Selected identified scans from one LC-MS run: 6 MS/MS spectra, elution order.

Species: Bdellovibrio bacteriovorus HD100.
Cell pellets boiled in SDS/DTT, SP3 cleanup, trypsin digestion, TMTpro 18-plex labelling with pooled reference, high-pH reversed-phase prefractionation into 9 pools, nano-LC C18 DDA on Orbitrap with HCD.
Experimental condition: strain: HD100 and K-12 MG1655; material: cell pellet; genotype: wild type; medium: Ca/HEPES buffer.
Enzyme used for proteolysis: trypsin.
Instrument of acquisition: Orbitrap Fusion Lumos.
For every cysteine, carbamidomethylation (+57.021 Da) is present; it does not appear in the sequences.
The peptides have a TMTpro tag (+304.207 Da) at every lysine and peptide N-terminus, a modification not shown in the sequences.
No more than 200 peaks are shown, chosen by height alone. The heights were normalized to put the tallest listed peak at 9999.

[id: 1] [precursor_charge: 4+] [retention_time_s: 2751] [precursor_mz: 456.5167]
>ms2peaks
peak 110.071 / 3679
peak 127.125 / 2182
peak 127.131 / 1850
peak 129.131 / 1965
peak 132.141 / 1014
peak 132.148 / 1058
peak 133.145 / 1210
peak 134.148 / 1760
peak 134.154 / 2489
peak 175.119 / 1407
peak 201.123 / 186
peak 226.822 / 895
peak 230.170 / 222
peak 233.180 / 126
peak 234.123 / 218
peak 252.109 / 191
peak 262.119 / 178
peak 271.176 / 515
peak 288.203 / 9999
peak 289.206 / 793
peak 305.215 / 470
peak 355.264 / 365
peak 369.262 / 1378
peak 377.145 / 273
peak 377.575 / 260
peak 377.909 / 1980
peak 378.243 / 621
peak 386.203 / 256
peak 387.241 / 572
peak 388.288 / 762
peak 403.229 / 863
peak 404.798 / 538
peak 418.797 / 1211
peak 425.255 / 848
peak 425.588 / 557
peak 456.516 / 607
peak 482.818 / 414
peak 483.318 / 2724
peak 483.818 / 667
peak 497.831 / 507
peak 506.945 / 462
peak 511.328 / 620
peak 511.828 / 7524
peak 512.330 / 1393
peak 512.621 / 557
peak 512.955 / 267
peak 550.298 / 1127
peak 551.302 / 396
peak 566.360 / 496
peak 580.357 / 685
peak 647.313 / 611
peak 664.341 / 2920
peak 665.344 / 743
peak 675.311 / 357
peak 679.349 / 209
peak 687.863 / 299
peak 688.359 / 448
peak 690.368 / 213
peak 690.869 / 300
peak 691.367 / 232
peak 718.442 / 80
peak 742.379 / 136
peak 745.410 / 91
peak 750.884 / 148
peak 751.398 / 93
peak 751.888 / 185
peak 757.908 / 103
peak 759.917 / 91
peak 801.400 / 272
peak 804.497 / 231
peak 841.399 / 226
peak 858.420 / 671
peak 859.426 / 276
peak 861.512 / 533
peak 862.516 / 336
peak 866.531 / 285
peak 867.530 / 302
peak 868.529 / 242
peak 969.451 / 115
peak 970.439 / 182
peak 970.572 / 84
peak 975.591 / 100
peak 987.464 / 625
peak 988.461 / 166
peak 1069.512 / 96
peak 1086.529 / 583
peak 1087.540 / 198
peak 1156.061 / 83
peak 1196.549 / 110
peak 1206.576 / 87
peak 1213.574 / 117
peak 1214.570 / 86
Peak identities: 175.119 y1, 288.203 y2, 403.229 y3, 550.298 y4, 664.341 y5, 801.400 y6, 858.420 y7, 987.464 y8, 1086.529 y9, 369.262 b1 2+, 418.797 b2 2+, 483.318 b3 2+, 511.828 b4 2+, 580.357 b5 2+, 387.241 b5 3+, 425.255 b6 3+, 512.621 b8 3+, 271.176 y2-NH3, 386.203 y3-NH3, 647.313 y5-NH3, 841.399 y7-NH3, 969.451 y8-H2O, 970.439 y8-NH3, 1069.512 y9-NH3, 759.917 b8-NH3 2+, 456.516 precursor 4+, 234.123 internal-NF-CO, 252.109 internal-HN, 262.119 internal-NF, 377.145 internal-NFD, 110.071 immonium H, 305.215 cleaved tag, 127.125 reporter, 127.131 reporter, 129.131 reporter, 132.141 reporter, 132.148 reporter, 133.145 reporter, 134.148 reporter, 134.154 reporter, 289.206 y2 isotope, 425.588 b6 3+ isotope, 483.818 b3 2+ isotope, 512.330 b4 2+ isotope, 512.955 b8 3+ isotope, 551.302 y4 isotope, 665.344 y5 isotope, 859.426 y7 isotope, 988.461 y8 isotope, 1087.540 y9 isotope
Plausible peptides:
1. KVEGHNFDIR (0.99)
Modified residues: only the fixed ones
Precursor error: +1.7 ppm
Explained intensity: 81%
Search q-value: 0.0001

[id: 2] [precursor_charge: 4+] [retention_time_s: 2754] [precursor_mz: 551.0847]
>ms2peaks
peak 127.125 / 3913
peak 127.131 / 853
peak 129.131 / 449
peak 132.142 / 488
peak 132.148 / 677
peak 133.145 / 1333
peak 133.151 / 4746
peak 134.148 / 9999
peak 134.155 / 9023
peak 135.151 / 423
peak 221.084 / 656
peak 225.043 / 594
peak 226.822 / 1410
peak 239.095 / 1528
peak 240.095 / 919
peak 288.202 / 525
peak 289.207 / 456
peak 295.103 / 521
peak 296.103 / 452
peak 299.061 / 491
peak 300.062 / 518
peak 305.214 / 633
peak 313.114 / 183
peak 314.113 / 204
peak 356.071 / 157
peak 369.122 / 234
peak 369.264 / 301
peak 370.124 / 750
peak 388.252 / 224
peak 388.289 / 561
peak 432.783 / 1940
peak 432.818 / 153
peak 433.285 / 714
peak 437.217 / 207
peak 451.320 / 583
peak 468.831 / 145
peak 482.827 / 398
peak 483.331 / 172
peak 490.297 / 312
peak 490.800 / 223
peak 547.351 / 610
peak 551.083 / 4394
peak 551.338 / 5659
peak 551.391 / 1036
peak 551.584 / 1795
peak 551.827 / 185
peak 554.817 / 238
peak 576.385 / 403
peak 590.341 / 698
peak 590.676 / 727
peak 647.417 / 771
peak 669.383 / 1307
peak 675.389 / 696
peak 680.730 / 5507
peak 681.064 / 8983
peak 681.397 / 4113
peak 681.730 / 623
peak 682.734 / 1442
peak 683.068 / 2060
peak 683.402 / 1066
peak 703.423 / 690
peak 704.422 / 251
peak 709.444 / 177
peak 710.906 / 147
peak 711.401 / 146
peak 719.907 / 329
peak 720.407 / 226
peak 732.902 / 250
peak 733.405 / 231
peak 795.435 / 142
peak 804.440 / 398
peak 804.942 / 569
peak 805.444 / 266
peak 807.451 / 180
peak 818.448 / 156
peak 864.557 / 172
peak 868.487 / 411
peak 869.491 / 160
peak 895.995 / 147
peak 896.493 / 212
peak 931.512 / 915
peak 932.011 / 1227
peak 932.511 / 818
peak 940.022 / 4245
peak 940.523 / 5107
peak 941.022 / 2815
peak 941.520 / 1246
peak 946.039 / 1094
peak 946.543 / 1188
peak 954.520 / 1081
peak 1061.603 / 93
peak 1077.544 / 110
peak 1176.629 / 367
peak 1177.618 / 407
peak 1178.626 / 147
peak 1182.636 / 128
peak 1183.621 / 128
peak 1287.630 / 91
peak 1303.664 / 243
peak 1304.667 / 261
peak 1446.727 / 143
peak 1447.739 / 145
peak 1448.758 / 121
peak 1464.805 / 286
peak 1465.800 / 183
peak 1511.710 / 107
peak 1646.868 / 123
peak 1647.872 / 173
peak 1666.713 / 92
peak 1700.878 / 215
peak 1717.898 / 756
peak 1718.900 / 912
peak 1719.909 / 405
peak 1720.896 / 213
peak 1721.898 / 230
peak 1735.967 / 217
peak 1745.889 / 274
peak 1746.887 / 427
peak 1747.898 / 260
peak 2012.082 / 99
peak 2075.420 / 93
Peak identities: 451.320 y1, 864.557 y5, 432.783 y5 2+, 490.297 y6 2+, 554.817 y7 2+, 1464.805 y11, 732.902 y11 2+, 369.264 b1 2+, 482.827 b4 2+, 547.351 b5 2+, 669.383 b7 2+, 719.907 b8 2+, 647.417 y3-NH3, 710.906 b8-H2O 2+, 551.083 precursor 4+, 305.214 cleaved tag, 127.125 reporter, 127.131 reporter, 129.131 reporter, 132.142 reporter, 132.148 reporter, 133.145 reporter, 133.151 reporter, 134.148 reporter, 134.155 reporter, 135.151 reporter, 433.285 y5 2+ isotope, 483.331 b4 2+ isotope, 490.800 y6 2+ isotope, 551.338 precursor 4+ isotope, 551.584 precursor 4+ 2nd isotope, 711.401 b8-H2O 2+ isotope, 720.407 b8 2+ isotope, 733.405 y11 2+ isotope, 1465.800 y11 isotope
Plausible peptides:
1. KGGLEEDTVGRK (0.90)
Modified residues: only the fixed ones
Precursor error: +4.5 ppm
Explained intensity: 44%
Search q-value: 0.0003

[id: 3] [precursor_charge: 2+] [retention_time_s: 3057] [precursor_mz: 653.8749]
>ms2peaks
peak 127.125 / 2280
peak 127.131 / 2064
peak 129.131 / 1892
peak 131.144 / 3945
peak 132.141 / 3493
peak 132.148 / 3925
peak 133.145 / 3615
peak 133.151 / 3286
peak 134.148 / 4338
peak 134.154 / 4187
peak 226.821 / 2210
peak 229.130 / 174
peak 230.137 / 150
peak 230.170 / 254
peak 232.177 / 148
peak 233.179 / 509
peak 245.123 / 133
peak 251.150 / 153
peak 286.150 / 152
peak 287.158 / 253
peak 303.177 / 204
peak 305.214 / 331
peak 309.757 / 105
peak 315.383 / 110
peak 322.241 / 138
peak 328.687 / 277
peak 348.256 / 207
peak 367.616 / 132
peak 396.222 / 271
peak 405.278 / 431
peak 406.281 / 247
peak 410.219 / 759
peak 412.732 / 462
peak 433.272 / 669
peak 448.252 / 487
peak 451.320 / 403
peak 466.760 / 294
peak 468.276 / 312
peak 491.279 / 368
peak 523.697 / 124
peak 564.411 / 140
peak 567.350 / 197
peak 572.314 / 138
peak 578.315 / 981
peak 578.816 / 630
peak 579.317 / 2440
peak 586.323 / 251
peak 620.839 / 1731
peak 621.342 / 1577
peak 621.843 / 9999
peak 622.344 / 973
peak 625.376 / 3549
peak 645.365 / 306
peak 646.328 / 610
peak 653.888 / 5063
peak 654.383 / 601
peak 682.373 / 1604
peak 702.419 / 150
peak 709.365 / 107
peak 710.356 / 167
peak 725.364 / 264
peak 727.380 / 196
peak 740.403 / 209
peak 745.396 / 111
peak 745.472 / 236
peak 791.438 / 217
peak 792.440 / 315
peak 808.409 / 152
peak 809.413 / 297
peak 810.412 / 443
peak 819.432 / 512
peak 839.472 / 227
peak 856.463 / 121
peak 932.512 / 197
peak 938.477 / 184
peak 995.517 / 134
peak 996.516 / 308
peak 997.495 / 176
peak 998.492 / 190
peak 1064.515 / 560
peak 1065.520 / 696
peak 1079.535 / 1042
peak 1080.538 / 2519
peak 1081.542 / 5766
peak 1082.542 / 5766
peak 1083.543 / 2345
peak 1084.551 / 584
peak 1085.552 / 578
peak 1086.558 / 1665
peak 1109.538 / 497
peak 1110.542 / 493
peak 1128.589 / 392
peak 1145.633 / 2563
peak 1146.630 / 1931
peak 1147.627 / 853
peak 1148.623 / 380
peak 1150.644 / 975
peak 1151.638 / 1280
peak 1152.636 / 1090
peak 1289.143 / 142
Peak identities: 625.376 y5, 740.403 y6, 839.472 y7, 468.276 b1, 567.350 b2, 682.373 b3, 819.432 b4, 410.219 b4 2+, 932.512 b5, 466.760 b5 2+, 245.123 y2-NH3, 791.438 a4, 645.365 precursor-NH3 2+, 305.214 cleaved tag, 127.125 reporter, 127.131 reporter, 129.131 reporter, 131.144 reporter, 132.141 reporter, 132.148 reporter, 133.145 reporter, 133.151 reporter, 134.148 reporter, 134.154 reporter
Plausible peptides:
1. YVDHIISR (0.90)
Modified residues: only the fixed ones
Precursor error: -1.0 ppm
Explained intensity: 38%
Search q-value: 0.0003

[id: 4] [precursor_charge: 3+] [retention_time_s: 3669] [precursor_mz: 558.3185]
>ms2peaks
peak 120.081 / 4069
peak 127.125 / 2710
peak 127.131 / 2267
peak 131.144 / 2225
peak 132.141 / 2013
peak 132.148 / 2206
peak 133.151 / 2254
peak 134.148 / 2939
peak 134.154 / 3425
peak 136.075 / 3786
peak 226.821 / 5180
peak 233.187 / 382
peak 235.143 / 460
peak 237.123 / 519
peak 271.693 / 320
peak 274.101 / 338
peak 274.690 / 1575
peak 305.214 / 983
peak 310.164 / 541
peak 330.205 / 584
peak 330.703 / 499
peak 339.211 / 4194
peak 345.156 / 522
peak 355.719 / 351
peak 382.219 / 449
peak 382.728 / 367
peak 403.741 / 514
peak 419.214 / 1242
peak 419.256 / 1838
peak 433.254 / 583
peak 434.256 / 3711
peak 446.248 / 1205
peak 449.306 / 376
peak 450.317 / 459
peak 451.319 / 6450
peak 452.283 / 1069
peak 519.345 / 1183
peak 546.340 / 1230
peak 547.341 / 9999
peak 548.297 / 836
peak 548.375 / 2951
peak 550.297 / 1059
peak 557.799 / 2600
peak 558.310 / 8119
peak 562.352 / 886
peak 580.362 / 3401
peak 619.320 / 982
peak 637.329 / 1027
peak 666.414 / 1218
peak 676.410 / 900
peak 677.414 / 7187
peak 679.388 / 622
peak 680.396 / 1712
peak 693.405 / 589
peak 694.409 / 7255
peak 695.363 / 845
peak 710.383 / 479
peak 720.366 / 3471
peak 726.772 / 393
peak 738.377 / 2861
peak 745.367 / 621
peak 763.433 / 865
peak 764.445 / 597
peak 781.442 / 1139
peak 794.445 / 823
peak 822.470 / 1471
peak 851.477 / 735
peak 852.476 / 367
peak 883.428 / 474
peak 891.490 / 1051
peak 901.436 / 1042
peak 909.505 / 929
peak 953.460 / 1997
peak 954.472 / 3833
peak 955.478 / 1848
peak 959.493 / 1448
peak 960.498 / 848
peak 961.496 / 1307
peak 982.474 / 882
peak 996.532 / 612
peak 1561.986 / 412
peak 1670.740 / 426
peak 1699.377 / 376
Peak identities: 451.319 y1, 580.362 y2, 677.414 y3, 339.211 y3 2+, 382.728 y4 2+, 851.477 y5, 434.256 b1, 547.341 b2, 694.409 b3, 822.470 b4, 909.505 b5, 996.532 b6, 562.352 y2-H2O, 330.205 y3-H2O 2+, 891.490 b5-H2O, 519.345 a2, 666.414 a3, 120.081 immonium F, 305.214 cleaved tag, 127.125 reporter, 127.131 reporter, 131.144 reporter, 132.141 reporter, 132.148 reporter, 133.151 reporter, 134.148 reporter, 134.154 reporter, 330.703 y3-H2O 2+ isotope, 852.476 y5 isotope
Plausible peptides:
1. ELFQSSPEK (0.99)
Modified residues: only the fixed ones
Precursor error: +0.5 ppm
Explained intensity: 52%
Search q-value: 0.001

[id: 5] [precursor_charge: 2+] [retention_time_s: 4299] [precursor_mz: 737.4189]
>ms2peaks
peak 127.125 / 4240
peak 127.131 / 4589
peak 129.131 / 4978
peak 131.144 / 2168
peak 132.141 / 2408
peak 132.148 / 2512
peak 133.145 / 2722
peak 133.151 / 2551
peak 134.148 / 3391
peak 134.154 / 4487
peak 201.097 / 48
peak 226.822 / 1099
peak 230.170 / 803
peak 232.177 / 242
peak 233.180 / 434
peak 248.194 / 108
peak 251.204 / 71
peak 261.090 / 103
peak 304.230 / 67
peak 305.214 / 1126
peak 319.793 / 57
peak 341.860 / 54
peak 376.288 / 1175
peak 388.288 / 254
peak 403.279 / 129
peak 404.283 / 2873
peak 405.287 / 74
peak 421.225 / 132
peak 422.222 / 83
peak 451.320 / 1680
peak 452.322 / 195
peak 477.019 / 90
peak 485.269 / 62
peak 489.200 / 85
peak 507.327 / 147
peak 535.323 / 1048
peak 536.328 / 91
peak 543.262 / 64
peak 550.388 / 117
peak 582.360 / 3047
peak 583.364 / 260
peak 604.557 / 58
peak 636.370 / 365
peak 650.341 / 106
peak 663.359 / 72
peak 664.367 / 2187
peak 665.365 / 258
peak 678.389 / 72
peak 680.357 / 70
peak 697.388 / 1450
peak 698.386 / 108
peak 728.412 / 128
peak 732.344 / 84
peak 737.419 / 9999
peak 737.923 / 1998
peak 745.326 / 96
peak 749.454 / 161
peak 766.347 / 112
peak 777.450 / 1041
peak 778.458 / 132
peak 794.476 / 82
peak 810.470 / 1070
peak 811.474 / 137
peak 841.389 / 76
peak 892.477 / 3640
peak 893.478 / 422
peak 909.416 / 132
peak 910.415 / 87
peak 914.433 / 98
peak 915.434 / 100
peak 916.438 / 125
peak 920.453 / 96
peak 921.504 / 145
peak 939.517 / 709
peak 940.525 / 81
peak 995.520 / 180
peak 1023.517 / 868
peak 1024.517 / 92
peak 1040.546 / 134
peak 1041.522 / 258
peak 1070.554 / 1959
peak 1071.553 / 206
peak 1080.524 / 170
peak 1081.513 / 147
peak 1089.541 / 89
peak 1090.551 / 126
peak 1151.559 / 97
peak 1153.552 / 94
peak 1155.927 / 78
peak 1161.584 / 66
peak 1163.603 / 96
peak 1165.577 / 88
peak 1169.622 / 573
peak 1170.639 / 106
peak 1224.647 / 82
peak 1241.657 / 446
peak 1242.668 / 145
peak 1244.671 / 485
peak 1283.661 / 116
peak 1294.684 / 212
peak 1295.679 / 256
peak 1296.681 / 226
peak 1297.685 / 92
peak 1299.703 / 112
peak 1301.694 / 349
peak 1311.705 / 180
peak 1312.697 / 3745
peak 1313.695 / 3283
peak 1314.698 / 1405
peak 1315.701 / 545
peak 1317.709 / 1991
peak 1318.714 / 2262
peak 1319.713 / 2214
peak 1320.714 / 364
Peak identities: 451.320 y1, 582.360 y2, 697.388 y3, 810.470 y4, 939.517 y5, 1070.554 y6, 404.283 b1, 535.323 b2, 664.367 b3, 777.450 b4, 892.477 b5, 1023.517 b6, 680.357 y3-NH3, 921.504 y5-H2O, 376.288 a1, 507.327 a2, 636.370 a3, 749.454 a4, 995.520 a6, 728.412 precursor-H2O 2+, 737.419 precursor 2+, 261.090 internal-ME, 489.200 internal-MELD, 305.214 cleaved tag, 127.125 reporter, 127.131 reporter, 129.131 reporter, 131.144 reporter, 132.141 reporter, 132.148 reporter, 133.145 reporter, 133.151 reporter, 134.148 reporter, 134.154 reporter, 405.287 b1 isotope, 452.322 y1 isotope, 536.328 b2 isotope, 583.364 y2 isotope, 665.365 b3 isotope, 698.386 y3 isotope, 737.923 precursor 2+ isotope, 778.458 b4 isotope, 811.474 y4 isotope, 893.478 b5 isotope, 940.525 y5 isotope, 1024.517 b6 isotope, 1071.553 y6 isotope
Plausible peptides:
1. VMELDMK (0.99)
Modified residues: only the fixed ones
Precursor error: +0.3 ppm
Explained intensity: 74%
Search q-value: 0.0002

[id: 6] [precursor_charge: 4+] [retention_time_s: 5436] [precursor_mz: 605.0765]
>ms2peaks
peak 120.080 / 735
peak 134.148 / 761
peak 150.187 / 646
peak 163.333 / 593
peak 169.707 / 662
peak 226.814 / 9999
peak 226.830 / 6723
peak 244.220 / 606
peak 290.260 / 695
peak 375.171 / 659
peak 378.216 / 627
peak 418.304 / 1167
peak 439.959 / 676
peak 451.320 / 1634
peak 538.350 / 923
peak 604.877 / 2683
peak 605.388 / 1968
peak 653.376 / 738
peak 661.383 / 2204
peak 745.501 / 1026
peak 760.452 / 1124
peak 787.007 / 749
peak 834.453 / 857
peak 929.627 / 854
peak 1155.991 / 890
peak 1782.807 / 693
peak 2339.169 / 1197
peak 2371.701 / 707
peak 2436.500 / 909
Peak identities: 451.320 y1, 538.350 y2, 653.376 y3, 661.383 b3, 760.452 b4, 134.148 reporter
Plausible peptides:
1. IENVVLEYWQDADSK (0.90)
Modified residues: only the fixed ones
Precursor error: -0.1 ppm
Explained intensity: 17%
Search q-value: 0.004